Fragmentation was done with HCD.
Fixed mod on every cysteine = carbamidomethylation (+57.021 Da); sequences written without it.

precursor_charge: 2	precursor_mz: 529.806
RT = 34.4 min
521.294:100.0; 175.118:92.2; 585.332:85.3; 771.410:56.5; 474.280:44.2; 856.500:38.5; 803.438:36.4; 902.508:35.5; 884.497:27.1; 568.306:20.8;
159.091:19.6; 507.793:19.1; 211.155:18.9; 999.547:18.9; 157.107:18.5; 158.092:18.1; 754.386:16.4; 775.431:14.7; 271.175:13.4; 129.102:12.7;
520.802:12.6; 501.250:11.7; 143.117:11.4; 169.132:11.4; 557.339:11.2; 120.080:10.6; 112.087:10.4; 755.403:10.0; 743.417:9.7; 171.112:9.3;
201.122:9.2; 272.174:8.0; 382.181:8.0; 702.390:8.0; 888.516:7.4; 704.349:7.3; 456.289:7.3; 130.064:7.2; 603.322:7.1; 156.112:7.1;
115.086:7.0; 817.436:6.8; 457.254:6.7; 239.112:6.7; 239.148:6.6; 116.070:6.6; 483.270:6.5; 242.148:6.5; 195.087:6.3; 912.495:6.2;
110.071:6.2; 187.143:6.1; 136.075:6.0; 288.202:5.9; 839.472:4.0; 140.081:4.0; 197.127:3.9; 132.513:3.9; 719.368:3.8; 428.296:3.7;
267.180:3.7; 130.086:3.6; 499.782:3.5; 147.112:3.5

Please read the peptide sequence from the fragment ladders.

The precursor is at m/z 529.806, its charge is 2+, and its neutral mass is 1057.597 Da.

y series, C-terminal end first, starting from the mass of water plus a proton (19.018):
y1 175.118: +156.100 = R
y2 288.202: +113.084 = L/I
y3 474.280: +186.078 = W
y4 603.322: +129.042 = E
y5 702.390: +99.068 = V
y6 803.438: +101.048 = T
y7 902.508: +99.070 = V
How far from the last y ion to MH+? 156.10 = R

b ladder as read from the N-terminus, with a proton (1.007) as the base:
b 456.289: +455.282 = residues left unassigned
b 585.332: +129.043 = E
b 771.410: +186.078 = W
b 884.497: +113.087 = L/I
What remains between the final b ion and the whole peptide (MH+, less water)? 156.10 = R

The peptide that matches is RVTVEWLR, with a calculated mass of 1057.603 Da. The steps do not tell L from I, so the letters chosen there are not shown by the ladders.

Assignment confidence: 99%
Matched peaks: R-NH3 immonium (112.087), y1-H2O (157.107), y1-NH3 (158.092), W immonium (159.091), y1 (175.118), internal VT (201.122), b2-NH3 (239.148), y2-NH3 (271.175), y2 (288.202), a4 (428.296), b4 (456.289), y3-NH3 (457.254), y3 (474.280), precursor-H2O++ (520.802), precursor-NH3++ (521.294), a5 (557.339), b5-NH3 (568.306), b5 (585.332), y4 (603.322), y5 (702.390), a6 (743.417), b6-NH3 (754.386), b6 (771.410), y6 (803.438), a7 (856.500), b7 (884.497), y7 (902.508)